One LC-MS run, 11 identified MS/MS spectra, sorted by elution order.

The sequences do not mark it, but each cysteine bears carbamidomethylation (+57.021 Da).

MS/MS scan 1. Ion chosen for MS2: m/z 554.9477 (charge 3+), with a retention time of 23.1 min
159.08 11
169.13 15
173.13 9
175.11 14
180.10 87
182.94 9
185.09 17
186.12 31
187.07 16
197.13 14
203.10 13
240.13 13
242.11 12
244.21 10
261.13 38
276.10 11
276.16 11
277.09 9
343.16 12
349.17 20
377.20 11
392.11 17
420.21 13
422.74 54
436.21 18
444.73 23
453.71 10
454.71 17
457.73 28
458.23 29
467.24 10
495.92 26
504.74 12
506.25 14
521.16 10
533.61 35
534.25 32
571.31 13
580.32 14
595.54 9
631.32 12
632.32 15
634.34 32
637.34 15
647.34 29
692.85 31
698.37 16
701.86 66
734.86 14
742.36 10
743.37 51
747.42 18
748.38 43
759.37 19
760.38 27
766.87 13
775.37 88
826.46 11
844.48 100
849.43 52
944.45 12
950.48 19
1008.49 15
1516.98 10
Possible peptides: {"IM[Oxidation]EDEGKPIKETEK": "99%"}
PTMs: oxidation on M2 | Formula: C70H119N17O27S | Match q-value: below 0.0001 | Source protein: Uncharacterized protein (EHI_083620, C4M946) | Neutral mass: 1661.821 Da
Annotated peaks: 159.08: int. EG-CO | 180.10: y3-H2O(2+) | 186.12: int. GK | 187.07: int. EG | 197.13: b2-CH4SO | 261.13: b2 | 276.16: y2 | 277.09: int. M[Oxidation]E | 377.20: y3 | 392.11: int. M[Oxidation]ED | 422.74: y7(2+) | 506.25: y4 | 521.16: int. M[Oxidation]EDE | 533.61: p-CH4SO(3+) | 571.31: y10-NH3(2+) | 634.34: y5 | 637.34: y11(2+) | 692.85: y12-H2O(2+) | 698.37: int. PIKETE | 701.86: y12(2+) | 743.37: y13-CH4SO(2+) | 747.42: y6 | 775.37: y13(2+) | 826.46: y7-H2O | 844.48: y7

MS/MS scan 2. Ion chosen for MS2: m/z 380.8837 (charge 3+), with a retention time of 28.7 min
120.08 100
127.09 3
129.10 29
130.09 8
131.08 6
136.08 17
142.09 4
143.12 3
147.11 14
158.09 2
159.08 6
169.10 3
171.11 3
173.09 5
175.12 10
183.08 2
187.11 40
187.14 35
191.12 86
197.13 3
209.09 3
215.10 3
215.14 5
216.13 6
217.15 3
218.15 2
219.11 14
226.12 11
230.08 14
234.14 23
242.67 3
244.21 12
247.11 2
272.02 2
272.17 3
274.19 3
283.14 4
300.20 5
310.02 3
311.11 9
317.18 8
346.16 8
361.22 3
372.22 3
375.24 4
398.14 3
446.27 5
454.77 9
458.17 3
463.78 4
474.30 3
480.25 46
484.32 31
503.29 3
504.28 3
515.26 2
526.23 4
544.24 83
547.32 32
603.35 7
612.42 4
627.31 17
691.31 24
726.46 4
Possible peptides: {"DVEANKPIVR": "90%"}
PTMs: none | Formula: C49H85N15O16 | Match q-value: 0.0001 | Source protein: Nucleolar phosphoprotein Nopp34, putative (EHI_068680, C4LU58) | Neutral mass: 1139.629 Da
Annotated peaks: 158.09: y1-NH3 | 175.12: y1 | 187.11: a2 | 215.10: b2 | 242.67: y4(2+) | 274.19: y2 | 454.77: y8-H2O(2+) | 463.78: y8(2+) | 484.32: y4 | 612.42: y5 | 726.46: y6

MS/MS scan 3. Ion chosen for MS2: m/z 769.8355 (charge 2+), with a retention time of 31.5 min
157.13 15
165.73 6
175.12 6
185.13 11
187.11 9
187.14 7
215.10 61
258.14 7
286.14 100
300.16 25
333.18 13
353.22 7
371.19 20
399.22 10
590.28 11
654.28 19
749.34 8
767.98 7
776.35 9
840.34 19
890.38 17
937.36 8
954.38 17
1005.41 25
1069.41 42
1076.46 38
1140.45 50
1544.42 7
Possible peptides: {"VDALADNADSSM[Oxidation]GEK": "99%"}
PTMs: oxidation on M12 | Formula: C60H99N17O28S | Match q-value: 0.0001 | Source protein: SnoRNA binding protein, putative (EHI_183900, C4MAW3) | Neutral mass: 1537.656 Da
Annotated peaks: 157.13: int. AL-CO | 185.13: int. AL | 187.11: a2 | 215.10: b2 | 258.14: a3 | 286.14: b3 | 300.16: int. DAL | 333.18: y3 | 371.19: int. DALA | 399.22: b4 | 590.28: y6-CH4SO | 654.28: y6 | 776.35: y8-CH4SO | 840.34: y8 | 890.38: y9-CH4SO | 937.36: y9-NH3 | 954.38: y9 | 1005.41: y10-CH4SO | 1069.41: y10 | 1076.46: y11-CH4SO | 1140.45: y11

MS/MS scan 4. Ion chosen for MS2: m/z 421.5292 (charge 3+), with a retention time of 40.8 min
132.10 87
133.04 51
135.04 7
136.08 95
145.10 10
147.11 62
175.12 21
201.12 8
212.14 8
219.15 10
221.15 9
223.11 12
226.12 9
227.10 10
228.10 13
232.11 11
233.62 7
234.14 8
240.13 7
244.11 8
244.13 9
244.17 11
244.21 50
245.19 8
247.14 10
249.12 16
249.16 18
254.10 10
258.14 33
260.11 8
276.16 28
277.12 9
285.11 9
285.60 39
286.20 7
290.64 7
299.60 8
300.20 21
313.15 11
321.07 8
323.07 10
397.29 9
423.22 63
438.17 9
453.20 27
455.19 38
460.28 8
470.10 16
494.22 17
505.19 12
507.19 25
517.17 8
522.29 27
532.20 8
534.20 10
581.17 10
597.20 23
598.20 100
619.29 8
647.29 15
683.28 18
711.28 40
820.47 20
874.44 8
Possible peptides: {"DKSYSCVFEK": "99%"}
PTMs: only the fixed ones | Formula: C55H83N13O19S | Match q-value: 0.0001 | Source protein: Galactose-specific adhesin 170kD subunit (EHI_077500, C4M8N3) | Neutral mass: 1261.566 Da
Annotated peaks: 133.04: imm C(cam) | 136.08: imm Y | 147.11: y1 | 226.12: b2-H2O | 227.10: b2-NH3 | 244.13: b2 | 258.14: y2-H2O | 276.16: y2 | 313.15: b3-H2O | 423.22: y3 | 494.22: b4 | 522.29: y4

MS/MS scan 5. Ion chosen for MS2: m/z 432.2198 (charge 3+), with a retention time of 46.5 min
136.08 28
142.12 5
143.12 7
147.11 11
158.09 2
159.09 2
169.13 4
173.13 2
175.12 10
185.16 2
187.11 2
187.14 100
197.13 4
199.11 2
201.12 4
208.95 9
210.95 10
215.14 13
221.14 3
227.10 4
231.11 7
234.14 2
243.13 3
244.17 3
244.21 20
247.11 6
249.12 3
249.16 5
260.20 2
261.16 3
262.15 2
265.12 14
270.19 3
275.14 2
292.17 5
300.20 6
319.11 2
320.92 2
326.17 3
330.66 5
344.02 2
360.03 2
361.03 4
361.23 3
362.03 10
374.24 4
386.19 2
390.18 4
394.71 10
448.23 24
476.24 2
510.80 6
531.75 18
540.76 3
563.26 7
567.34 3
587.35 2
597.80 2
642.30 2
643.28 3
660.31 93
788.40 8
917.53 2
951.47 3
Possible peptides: {"TIEYKPDWSR": "99%"}
PTMs: none | Formula: C59H87N15O18 | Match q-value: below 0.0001 | Source protein: TPR repeat protein (EHI_023300, C4LUP1) | Neutral mass: 1293.638 Da
Annotated peaks: 136.08: imm Y | 158.09: y1-NH3 | 159.09: imm W | 175.12: y1 | 187.14: a2 | 197.13: b2-H2O | 215.14: b2 | 243.13: int. IE | 262.15: y2 | 292.17: int. YK | 326.17: b3-H2O | 330.66: y5(2+) | 386.19: y6-NH3(2+) | 394.71: y6(2+) | 448.23: y3 | 476.24: y7(2+) | 531.75: y8-H2O(2+) | 540.76: y8(2+) | 563.26: y4 | 642.30: y5-H2O | 643.28: y5-NH3 | 660.31: y5 | 788.40: y6 | 951.47: y7

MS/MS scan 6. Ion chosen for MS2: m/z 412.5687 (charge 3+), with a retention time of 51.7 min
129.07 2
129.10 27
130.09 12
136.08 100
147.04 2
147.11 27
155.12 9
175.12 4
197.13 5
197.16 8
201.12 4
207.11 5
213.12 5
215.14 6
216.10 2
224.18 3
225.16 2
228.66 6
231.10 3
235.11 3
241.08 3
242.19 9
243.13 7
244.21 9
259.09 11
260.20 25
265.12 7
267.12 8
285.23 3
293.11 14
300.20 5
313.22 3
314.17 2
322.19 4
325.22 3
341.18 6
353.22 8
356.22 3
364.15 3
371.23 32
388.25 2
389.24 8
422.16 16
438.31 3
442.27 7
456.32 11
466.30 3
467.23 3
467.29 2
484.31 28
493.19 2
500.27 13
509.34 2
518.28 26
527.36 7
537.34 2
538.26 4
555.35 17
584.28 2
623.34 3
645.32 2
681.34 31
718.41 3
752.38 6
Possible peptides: {"KLEIAYEEIK": "99%"}
PTMs: none | Formula: C57H94N12O18 | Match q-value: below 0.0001 | Source protein: Malate dehydrogenase (EHI_030810, A0A8U0WPY4) | Neutral mass: 1234.684 Da
Annotated peaks: 129.10: y1-H2O | 130.09: y1-NH3 | 136.08: imm Y | 147.11: y1 | 207.11: int. AY-CO | 215.14: int. LE-CO | 224.18: b2-H2O | 225.16: b2-NH3 | 231.10: int. EE-CO | 235.11: int. AY | 241.08: int. EE-H2O | 242.19: b2 | 243.13: int. LE | 259.09: int. EE | 260.20: y2 | 265.12: int. YE-CO | 293.11: int. YE | 314.17: int. EIA | 341.18: y5(2+) | 353.22: b3-H2O | 356.22: int. LEI | 364.15: int. AYE | 371.23: b3 | 389.24: y3 | 422.16: int. YEE | 456.32: a4 | 466.30: b4-H2O | 467.29: b4-NH3 | 484.31: b4 | 493.19: int. AYEE | 500.27: y4-H2O | 518.28: y4 | 527.36: a5 | 537.34: b5-H2O | 555.35: b5 | 681.34: y5 | 718.41: b6 | 752.38: y6

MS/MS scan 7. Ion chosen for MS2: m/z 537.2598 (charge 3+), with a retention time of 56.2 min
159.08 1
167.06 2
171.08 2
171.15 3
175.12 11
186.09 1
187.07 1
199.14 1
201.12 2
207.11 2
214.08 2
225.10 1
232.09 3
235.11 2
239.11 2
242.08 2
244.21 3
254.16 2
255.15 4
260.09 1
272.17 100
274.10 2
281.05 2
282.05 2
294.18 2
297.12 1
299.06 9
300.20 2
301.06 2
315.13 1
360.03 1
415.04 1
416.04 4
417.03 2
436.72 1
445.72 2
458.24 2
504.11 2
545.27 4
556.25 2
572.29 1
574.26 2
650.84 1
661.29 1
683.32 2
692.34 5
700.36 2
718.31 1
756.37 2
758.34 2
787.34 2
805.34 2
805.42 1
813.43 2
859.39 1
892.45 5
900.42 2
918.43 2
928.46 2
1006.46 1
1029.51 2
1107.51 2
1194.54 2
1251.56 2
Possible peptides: {"SGSTFTHSLFSADPR": "99%"}
PTMs: none | Formula: C70H104N20O24 | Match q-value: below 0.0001 | Source protein: Sulfotransferase (EHI_092490, C4LV11) | Neutral mass: 1608.758 Da
Annotated peaks: 159.08: int. SA | 175.12: y1 | 187.07: int. AD | 201.12: int. SL | 207.11: int. FS-CO | 214.08: b3-H2O | 225.10: int. HS | 232.09: b3 | 235.11: int. FS | 239.11: int. TH | 254.16: y2-H2O | 255.15: y2-NH3 | 272.17: y2 | 274.10: int. SAD | 315.13: b4-H2O | 458.24: y4 | 545.27: y5 | 692.34: y6 | 718.31: b7 | 787.34: b8-H2O | 805.34: b8 | 805.42: y7 | 892.45: y8 | 900.42: b9-H2O | 918.43: b9 | 1029.51: y9

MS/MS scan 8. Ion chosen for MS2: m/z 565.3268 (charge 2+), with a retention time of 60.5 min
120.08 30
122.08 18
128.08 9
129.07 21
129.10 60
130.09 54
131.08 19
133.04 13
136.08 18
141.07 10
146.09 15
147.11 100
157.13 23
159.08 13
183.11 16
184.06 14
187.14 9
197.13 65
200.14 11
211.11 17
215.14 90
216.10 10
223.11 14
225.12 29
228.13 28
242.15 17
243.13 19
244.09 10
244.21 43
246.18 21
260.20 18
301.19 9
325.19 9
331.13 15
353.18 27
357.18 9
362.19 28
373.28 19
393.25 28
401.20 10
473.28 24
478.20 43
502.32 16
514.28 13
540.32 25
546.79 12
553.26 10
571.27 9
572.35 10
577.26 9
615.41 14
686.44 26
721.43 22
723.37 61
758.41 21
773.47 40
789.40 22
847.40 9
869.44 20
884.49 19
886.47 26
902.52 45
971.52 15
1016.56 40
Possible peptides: {"INESAIELIK": "99%"}
PTMs: none | Formula: C50H88N12O17 | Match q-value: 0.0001 | Source protein: F-BAR domain-containing protein (EHI_065490, B1N368) | Neutral mass: 1128.639 Da
Annotated peaks: 129.10: y1-H2O | 130.09: y1-NH3 | 147.11: y1 | 200.14: a2 | 211.11: b2-NH3 | 228.13: b2 | 260.20: y2 | 331.13: int. NES | 357.18: b3 | 373.28: y3 | 401.20: int. ESAI | 502.32: y4 | 615.41: y5 | 686.44: y6 | 773.47: y7 | 902.52: y8 | 1016.56: y9

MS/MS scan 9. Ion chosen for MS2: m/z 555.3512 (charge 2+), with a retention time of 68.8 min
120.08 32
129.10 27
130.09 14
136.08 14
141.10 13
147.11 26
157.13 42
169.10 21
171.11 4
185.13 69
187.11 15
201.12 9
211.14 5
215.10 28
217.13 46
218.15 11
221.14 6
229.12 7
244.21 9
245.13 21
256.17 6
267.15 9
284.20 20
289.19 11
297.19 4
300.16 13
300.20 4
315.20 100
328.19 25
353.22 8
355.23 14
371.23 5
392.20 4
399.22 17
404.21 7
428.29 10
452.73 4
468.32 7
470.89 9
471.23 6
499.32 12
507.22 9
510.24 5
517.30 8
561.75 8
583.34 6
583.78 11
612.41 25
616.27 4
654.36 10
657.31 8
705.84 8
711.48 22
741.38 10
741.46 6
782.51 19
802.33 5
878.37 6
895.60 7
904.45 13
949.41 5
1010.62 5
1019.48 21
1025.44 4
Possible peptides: {"VDLAVIAIPAK": "99%"}
PTMs: none | Formula: C52H92N12O14 | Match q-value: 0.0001 | Source protein: Acetyl-CoA synthetase, putative (EHI_178960, C4LUV9) | Neutral mass: 1108.688 Da
Annotated peaks: 129.10: y1-H2O | 130.09: y1-NH3 | 147.11: y1 | 187.11: a2 | 201.12: y2-NH3 | 215.10: b2 | 218.15: y2 | 284.20: int. LAV | 297.19: y3-H2O | 300.16: int. DLA | 315.20: y3 | 328.19: b3 | 355.23: int. AVIA | 371.23: a4 | 399.22: b4 | 428.29: y4 | 499.32: y5 | 612.41: y6 | 711.48: y7 | 782.51: y8 | 895.60: y9 | 1010.62: y10
Likely interfering peptide: IAAPFFDYSHLDAAK (3+, m/z 555.95): 185.13: b2 | 256.17: b3 | 289.19: y3 | 353.22: b4 | 404.21: y4 | 517.30: y5 | 654.36: y6 | 904.45: y8 | 1019.48: y9

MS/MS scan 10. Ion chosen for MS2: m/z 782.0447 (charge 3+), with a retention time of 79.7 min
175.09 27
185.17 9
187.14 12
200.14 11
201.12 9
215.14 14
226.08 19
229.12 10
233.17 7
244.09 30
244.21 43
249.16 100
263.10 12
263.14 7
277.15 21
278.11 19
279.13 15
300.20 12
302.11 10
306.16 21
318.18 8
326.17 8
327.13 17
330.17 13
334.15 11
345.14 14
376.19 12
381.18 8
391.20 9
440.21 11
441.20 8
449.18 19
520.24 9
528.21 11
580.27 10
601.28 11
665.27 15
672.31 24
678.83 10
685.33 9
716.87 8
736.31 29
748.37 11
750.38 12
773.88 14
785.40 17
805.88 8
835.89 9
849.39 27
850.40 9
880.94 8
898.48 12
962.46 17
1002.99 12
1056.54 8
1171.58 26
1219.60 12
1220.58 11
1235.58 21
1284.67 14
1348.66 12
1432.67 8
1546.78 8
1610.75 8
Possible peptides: {"LYNETIDFLDSAIIAHM[Oxidation]SM[Oxidation]K": "99%"}
PTMs: oxidation on M17 and oxidation on M19 | Formula: C103H162N24O34S2 | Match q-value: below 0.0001 | Source protein: Gamma-soluble NSF attachment protein (EHI_136210, C4M2A1) | Neutral mass: 2343.112 Da
Annotated peaks: 249.16: a2 | 277.15: b2 | 327.13: int. NET-H2O | 330.17: int. TID | 345.14: int. NET | 376.19: int. IDF | 381.18: y3 | 391.20: b3 | 520.24: b4 | 528.21: y4 | 601.28: y5-CH4SO | 665.27: y5 | 672.31: y6-CH4SO | 736.31: y6 | 748.37: y13(2+) | 773.88: y14-CH4SO(2+) | 785.40: y7-CH4SO | 805.88: y14(2+) | 849.39: b7 | 898.48: y8-CH4SO | 1171.58: y11-CH4SO | 1235.58: y11 | 1284.67: y12-CH4SO | 1348.66: y12 | 1610.75: y14

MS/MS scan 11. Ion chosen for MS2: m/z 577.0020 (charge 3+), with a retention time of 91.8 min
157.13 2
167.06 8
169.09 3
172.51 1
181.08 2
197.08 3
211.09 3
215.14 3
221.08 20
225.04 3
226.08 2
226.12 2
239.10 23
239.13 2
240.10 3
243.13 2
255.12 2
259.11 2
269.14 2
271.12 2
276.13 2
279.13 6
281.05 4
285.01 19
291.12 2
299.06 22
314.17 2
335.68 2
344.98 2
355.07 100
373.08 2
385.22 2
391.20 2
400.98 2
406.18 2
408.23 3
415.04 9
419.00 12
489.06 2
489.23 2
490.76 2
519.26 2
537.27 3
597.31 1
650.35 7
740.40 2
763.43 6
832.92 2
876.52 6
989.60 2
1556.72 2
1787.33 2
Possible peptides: {"EIAIQNALLLLENFK": "90%"}
PTMs: none | Formula: C80H133N19O23 | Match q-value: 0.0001 | Source protein: Vesicle-fusing ATPase (EHI_004640, C4LYS4) | Neutral mass: 1727.984 Da
Annotated peaks: 215.14: a2 | 243.13: b2 | 269.14: y4(2+) | 314.17: b3 | 391.20: y3-NH3 | 408.23: y3 | 519.26: y4-H2O | 537.27: y4 | 650.35: y5 | 740.40: b7 | 763.43: y6 | 876.52: y7 | 989.60: y8

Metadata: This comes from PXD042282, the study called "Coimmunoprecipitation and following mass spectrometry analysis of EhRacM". The specimen is from Entamoeba histolytica HM-1:IMSS. Experimental condition: strain: HM-1:IMSS; material: trophozoites; genotype: HA-EhRacM overexpression; treatment: DSP crosslinking; medium: BIS medium; extract: anti-HA co-immunoprecipitation eluate. Protein digestion was performed with trypsin. Instrument = Orbitrap Fusion Lumos.